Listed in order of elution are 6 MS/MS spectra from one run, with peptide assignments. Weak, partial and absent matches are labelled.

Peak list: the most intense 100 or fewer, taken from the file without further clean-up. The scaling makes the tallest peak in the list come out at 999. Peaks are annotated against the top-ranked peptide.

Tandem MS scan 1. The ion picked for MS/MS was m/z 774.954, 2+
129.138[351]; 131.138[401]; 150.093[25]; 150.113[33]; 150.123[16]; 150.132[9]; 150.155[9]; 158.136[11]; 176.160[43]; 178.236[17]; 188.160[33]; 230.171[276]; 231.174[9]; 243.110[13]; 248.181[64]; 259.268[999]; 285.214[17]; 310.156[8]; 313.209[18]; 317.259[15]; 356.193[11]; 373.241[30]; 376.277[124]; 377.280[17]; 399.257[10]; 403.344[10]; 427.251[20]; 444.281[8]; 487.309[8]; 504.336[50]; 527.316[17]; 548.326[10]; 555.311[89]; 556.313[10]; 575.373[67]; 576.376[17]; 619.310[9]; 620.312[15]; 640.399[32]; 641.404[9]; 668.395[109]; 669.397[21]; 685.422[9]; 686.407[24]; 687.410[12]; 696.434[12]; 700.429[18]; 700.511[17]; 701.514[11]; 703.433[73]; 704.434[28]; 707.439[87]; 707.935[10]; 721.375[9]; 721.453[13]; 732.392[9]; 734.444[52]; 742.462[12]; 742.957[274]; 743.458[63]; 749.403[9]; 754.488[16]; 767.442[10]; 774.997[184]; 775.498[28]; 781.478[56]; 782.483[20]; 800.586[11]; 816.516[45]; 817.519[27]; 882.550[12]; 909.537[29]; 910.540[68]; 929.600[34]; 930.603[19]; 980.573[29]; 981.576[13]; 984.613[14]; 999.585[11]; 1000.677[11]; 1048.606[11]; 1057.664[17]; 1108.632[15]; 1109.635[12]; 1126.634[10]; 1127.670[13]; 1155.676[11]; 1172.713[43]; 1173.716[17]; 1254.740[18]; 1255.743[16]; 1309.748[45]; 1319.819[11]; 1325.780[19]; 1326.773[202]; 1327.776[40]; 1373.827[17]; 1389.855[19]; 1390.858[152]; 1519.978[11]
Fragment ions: 376.28: y1 | 504.34: y2 | 575.37: y3 | 703.43: y4 | 816.52: y5 | 929.60: y6 | 1057.66: y7 | 619.31: b3 | 732.39: b4 | 487.31: y2-NH3 | 685.42: y4-H2O | 686.41: y4-NH3 | 427.25: b2-CH4SO | 555.31: b3-CH4SO | 668.40: b4-CH4SO | 781.48: b5-CH4SO | 909.54: b6-CH4SO | 980.57: b7-CH4SO | 1108.63: b8-CH4SO | 230.17: intact tag | 129.14: reporter ion | 131.14: reporter ion | 231.17: intact tag isotope | 377.28: y1 isotope | 556.31: b3-CH4SO isotope | 576.38: y3 isotope | 620.31: b3 isotope | 669.40: b4-CH4SO isotope | 687.41: y4-NH3 isotope | 704.43: y4 isotope | 782.48: b5-CH4SO isotope | 817.52: y5 isotope | 910.54: b6-CH4SO isotope | 930.60: y6 isotope | 981.58: b7-CH4SO isotope | 1109.64: b8-CH4SO isotope
Leading candidate: (+229.16)-M(+15.99)NQLIQAQK(+229.16) with an M+1 precursor - 0.90
Molecular formula: C61[13C]8H120N16[15N]2O19S
Bond coverage: 7 of 8

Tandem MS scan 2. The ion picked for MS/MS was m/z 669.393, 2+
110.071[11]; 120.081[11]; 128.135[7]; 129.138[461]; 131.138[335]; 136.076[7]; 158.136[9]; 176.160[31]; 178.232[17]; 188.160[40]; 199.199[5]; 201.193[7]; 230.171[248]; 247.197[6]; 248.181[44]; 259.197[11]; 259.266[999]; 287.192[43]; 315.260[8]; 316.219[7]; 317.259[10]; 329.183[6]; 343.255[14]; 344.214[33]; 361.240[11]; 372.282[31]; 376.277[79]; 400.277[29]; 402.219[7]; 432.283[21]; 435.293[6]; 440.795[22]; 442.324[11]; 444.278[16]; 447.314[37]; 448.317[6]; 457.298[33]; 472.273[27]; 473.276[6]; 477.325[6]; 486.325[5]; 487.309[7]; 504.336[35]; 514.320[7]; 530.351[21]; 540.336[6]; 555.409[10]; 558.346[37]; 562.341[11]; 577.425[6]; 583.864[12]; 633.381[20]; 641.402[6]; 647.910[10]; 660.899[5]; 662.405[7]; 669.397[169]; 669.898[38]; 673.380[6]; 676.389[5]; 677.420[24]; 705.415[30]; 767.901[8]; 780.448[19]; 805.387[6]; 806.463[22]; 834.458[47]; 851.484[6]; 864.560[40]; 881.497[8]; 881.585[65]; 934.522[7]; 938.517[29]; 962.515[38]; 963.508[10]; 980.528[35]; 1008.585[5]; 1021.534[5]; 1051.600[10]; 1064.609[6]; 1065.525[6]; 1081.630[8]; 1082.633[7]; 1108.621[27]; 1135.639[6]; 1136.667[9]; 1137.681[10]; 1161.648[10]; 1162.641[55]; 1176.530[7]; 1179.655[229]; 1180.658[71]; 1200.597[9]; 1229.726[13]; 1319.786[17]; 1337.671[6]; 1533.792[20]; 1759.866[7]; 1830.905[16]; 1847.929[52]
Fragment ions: 376.28: y1 | 504.34: y2 | 633.38: y3 | 780.45: y4 | 881.50: y5 | 938.52: y6 | 1051.60: y7 | 287.19: b1 | 400.28: b2 | 457.30: b3 | 558.35: b4 | 705.42: b5 | 834.46: b6 | 962.52: b7 | 486.33: y2-H2O | 487.31: y2-NH3 | 540.34: b4-H2O | 259.20: a1 | 372.28: a2 | 530.35: a4 | 677.42: a5 | 806.46: a6 | 934.52: a7 | 669.40: prec++ | 120.08: imm. F | 230.17: intact tag | 128.14: reporter ion | 129.14: reporter ion | 131.14: reporter ion | 669.90: prec++ isotope
Leading candidate: (+229.16)-GLGTFEQK(+229.16) - 0.99
Molecular formula: C55[13C]8H102N12[15N]2O17
Bond coverage: 7 of 7
Termini: one end was not made by the enzyme

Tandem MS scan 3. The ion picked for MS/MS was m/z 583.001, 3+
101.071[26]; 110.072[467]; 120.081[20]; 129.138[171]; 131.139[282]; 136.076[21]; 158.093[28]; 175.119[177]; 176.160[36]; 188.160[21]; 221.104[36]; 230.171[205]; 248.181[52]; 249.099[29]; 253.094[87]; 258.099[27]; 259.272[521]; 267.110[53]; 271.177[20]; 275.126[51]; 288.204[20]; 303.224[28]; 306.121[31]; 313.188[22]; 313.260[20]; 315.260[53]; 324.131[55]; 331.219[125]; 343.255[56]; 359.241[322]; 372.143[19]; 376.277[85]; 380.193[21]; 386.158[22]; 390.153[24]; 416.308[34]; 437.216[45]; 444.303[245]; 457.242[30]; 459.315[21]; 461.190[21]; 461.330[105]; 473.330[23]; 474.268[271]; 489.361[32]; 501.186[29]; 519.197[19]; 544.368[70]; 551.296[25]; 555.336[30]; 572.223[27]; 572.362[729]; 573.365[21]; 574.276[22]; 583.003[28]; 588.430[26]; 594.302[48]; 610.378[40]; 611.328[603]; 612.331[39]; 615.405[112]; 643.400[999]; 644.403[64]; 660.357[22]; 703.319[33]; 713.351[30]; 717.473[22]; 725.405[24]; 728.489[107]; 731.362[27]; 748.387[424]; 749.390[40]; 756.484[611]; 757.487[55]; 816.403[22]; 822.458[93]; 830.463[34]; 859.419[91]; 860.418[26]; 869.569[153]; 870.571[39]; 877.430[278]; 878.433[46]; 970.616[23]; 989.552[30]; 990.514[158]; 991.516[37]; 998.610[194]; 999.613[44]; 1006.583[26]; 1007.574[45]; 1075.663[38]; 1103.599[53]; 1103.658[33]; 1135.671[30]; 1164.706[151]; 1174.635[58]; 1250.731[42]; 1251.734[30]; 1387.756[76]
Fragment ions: 175.12: y1 | 288.20: y2 | 359.24: y3 | 474.27: y4 | 611.33: y5 | 748.39: y6 | 877.43: y7 | 990.51: y8 | 1103.60: y9 | 1174.64: y10 | 331.22: b1 | 444.30: b2 | 572.36: b3 | 643.40: b4 | 756.48: b5 | 869.57: b6 | 998.61: b7 | 1135.67: b8 | 1387.76: b10 | 158.09: y1-NH3 | 271.18: y2-NH3 | 457.24: y4-NH3 | 594.30: y5-NH3 | 731.36: y6-NH3 | 859.42: y7-H2O | 555.34: b3-NH3 | 303.22: a1 | 416.31: a2 | 544.37: a3 | 615.41: a4 | 728.49: a5 | 970.62: a7 | 249.10: EH-H2O internal | 253.09: HD internal | 267.11: EH internal | 275.13: HH internal | 313.19: LQA internal | 324.13: HDA internal | 380.19: IEH internal | 390.15: HHD internal | 437.22: HDAL internal | 461.19: HHDA internal | 519.20: EHHD internal | 101.07: imm. Q | 110.07: imm. H | 230.17: intact tag | 129.14: reporter ion | 131.14: reporter ion | 573.37: b3 isotope | 612.33: y5 isotope | 644.40: b4 isotope | 749.39: y6 isotope | 757.49: b5 isotope | 860.42: y7-H2O isotope | 870.57: b6 isotope | 878.43: y7 isotope | 991.52: y8 isotope | 999.61: b7 isotope
Leading candidate: (+229.16)-TLQALIEHHDALR with an M+1 precursor - 0.99
Molecular formula: C74[13C]4H129N22[15N]O22
Bond coverage: 12 of 12

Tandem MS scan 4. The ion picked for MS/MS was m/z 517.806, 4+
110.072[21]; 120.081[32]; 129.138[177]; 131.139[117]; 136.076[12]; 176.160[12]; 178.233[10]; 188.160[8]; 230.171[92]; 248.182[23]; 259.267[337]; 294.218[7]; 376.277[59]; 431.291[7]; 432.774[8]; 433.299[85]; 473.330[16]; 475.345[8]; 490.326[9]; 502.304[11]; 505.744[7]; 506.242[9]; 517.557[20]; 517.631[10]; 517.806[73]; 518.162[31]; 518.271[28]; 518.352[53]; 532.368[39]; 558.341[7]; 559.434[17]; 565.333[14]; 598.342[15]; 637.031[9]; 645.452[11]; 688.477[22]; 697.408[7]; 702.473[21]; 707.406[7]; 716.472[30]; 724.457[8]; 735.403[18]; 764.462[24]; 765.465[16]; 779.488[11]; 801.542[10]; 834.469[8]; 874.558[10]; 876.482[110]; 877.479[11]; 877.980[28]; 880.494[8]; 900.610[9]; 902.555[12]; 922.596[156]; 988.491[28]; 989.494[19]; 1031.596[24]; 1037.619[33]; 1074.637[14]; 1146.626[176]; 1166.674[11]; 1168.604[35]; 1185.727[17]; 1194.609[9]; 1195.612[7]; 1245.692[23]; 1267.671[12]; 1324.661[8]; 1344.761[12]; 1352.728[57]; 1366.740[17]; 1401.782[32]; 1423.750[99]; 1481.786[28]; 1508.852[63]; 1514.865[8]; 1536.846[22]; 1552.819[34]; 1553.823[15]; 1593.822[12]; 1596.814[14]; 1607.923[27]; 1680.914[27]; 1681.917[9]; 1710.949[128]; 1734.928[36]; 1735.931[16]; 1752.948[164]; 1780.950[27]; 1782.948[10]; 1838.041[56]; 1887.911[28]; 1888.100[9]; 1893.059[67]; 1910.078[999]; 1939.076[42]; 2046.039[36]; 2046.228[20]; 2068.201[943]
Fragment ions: 376.28: y1 | 433.30: y2 | 532.37: y3 | 645.45: y4 | 702.47: y5 | 801.54: y6 | 900.61: y7 | 1037.62: y8 | 1481.79: y11 | 294.22: b1++ | 716.47: b2 | 902.56: b3 | 1031.60: b4 | 1168.60: b5 | 1267.67: b6 | 1366.74: b7 | 1536.85: b9 | 559.43: a1 | 688.48: a2 | 874.56: a3 | 1508.85: a9 | 517.81: prec++++ | 2068.20: prec | 230.17: intact tag | 129.14: reporter ion | 131.14: reporter ion
Leading candidate: (+229.16)-K(+229.16)EWEDVVGLVGK(+229.16) with a sodium ion in place of a proton (+21.982 Da); the site is not settled - 0.40

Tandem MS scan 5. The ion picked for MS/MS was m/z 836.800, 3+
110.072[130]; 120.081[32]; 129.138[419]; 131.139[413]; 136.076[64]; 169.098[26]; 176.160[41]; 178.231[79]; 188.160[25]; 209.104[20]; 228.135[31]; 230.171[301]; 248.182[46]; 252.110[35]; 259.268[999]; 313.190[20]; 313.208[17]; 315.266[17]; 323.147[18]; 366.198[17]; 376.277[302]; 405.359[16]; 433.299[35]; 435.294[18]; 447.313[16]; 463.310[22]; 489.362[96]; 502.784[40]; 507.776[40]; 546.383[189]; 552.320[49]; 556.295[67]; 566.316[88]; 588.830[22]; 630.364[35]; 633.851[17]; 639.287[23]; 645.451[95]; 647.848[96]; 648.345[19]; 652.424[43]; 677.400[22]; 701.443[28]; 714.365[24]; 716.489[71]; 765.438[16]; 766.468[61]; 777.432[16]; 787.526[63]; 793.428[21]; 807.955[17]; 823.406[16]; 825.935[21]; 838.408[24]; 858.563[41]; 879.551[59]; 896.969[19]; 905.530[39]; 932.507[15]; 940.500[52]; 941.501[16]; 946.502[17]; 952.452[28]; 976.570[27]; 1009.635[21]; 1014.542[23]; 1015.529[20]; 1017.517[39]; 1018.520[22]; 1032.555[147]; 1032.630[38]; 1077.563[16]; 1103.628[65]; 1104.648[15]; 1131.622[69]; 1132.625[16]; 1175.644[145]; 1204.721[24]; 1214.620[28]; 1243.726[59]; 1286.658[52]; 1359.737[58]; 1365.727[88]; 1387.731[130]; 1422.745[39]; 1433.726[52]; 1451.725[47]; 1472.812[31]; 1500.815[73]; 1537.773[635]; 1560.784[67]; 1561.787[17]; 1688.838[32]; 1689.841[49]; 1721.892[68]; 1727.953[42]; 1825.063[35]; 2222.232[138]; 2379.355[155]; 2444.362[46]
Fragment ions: 376.28: y1 | 489.36: y2 | 546.38: y3 | 645.45: y4 | 716.49: y5 | 787.53: y6 | 858.56: y7 | 366.20: b4++ | 1032.56: b7 | 1131.62: b8 | 566.32: b8++ | 647.85: b9++ | 1365.73: b10 | 1422.75: b11 | 1537.77: b12 | 825.94: b13++ | 1721.89: b14 | 896.97: b15++ | 714.37: b4-NH3 | 1014.54: b7-H2O | 1015.53: b7-NH3 | 507.78: b7-H2O++ | 1103.63: a8 | 228.14: AVG internal | 313.19: AAAV internal | 136.08: imm. Y | 230.17: intact tag | 129.14: reporter ion | 131.14: reporter ion | 648.35: b9++ isotope | 1132.63: b8 isotope
Leading candidate: (+229.16)-SREEISTVYAGDIAAAVGLK(+229.16) - 0.90
Molecular formula: C105[13C]8H188N26[15N]2O35
Bond coverage: 14 of 19
Termini: one end was not made by the enzyme

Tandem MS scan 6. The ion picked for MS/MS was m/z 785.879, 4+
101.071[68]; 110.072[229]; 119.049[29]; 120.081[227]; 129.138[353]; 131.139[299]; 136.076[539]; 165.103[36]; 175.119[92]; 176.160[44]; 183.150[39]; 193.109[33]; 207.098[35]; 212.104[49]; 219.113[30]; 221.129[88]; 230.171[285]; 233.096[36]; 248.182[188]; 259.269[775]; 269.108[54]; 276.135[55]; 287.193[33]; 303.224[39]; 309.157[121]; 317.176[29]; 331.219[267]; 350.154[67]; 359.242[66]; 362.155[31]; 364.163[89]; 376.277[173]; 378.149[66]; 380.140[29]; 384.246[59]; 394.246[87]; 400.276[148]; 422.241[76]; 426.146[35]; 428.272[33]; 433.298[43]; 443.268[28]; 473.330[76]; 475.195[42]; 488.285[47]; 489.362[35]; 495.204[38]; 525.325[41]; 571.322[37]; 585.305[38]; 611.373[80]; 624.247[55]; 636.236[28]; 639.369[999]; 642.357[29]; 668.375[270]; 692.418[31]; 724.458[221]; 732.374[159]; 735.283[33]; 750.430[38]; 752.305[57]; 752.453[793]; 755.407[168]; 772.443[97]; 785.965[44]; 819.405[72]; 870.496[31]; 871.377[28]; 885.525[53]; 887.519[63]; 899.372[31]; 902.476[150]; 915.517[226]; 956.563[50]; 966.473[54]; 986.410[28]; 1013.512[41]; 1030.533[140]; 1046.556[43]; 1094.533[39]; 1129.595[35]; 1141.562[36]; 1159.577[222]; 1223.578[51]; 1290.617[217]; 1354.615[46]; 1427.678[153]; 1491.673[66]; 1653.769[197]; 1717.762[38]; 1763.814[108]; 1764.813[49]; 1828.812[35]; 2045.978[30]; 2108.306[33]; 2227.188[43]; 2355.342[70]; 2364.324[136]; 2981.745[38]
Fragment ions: 175.12: y1 | 359.24: y3 | 488.29: y4 | 732.37: y6 | 819.41: y7 | 966.47: y8 | 1094.53: y9 | 1223.58: y10 | 1354.62: y11 | 1491.67: y12 | 1717.76: y14 | 331.22: b1 | 428.27: b2 | 525.33: b3 | 639.37: b4 | 752.45: b5 | 915.52: b6 | 1046.56: b7 | 2045.98: b15 | 571.32: y5-CH4SO | 309.16: y5-H2O++ | 668.38: y6-CH4SO | 755.41: y7-CH4SO | 902.48: y8-CH4SO | 1030.53: y9-CH4SO | 1159.58: y10-CH4SO | 1290.62: y11-CH4SO | 1427.68: y12-CH4SO | 1653.77: y14-CH4SO | 1828.81: y15-NH3 | 1129.60: b8-H2O | 303.22: a1 | 400.28: a2 | 611.37: a4 | 724.46: a5 | 887.52: a6 | 212.10: PN internal | 233.10: MT internal | 269.11: HM internal | 276.14: FQ internal | 364.16: PEH internal | 422.24: PPNL internal | 495.20: PEHM internal | 585.31: PPNLY internal | 624.25: PEHME internal | 752.31: PEHMEQ internal | 101.07: imm. Q | 110.07: imm. H | 120.08: imm. F | 136.08: imm. Y | 230.17: intact tag | 129.14: reporter ion | 131.14: reporter ion
Leading candidate: (+229.16)-TPPNLYMTFQPEHMEQFSPM(+15.99)EALR with an M+1 precursor - 0.98
Molecular formula: C137[13C]4H212N33[15N]O41S3
Bond coverage: 18 of 23

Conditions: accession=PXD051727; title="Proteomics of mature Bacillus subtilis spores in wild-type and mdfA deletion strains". Derived from Bacillus subtilis PY79. Sample conditions: strain: PY79; material: mature spores; extract: high pH reversed-phase peptide fraction; fraction: 5. Peptides were generated by digestion with trypsin. Source instrument: Orbitrap Fusion.